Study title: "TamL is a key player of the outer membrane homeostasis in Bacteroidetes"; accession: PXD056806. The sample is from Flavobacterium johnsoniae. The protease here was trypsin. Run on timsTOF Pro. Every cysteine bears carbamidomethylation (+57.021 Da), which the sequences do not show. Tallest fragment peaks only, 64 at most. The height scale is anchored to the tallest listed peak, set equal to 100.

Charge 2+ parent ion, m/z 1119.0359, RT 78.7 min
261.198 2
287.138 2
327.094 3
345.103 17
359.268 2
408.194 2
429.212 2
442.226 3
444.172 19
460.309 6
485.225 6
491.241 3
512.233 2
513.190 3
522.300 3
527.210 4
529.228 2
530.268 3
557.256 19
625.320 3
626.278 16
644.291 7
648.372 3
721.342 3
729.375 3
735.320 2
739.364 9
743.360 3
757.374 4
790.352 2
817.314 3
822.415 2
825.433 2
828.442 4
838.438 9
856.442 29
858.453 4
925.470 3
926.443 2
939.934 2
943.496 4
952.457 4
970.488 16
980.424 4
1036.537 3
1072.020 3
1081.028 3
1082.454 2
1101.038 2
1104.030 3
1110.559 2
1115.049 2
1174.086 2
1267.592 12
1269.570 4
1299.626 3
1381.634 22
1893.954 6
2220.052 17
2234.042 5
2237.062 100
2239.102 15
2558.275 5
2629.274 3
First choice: DGGDVISLVNPDDYEGMTVLK
How sure: 99%
Next best: none found
Share of listed intensity explained: 66%
Bonds covered: 10 of 20
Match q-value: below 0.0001
From protein: TonB-linked outer membrane protein, SusC/RagA family (SAMN05444388_10228, A0A1M5IBV6)
Protein positions: 206-226
Order not fixed by the main ion series: D1-D4, P11-E15, G16-M17, V19-K21
Assignments: y3 = 359.268 | y4 = 460.309 | y6 = 648.372 | y11 = 1267.592 | y12 = 1381.634 | b4 = 345.103 | b5 = 444.172 | b6 = 557.256 | b7 = 644.291 | b8 = 757.374 | b9 = 856.442 | b10 = 970.488 | b4-18 = 327.094 | b7-18 = 626.278 | b8-18 = 739.364 | b9-18 = 838.438 | b10-18 = 952.457 | a8 = 729.375 | a9 = 828.442 | precursor = 2237.062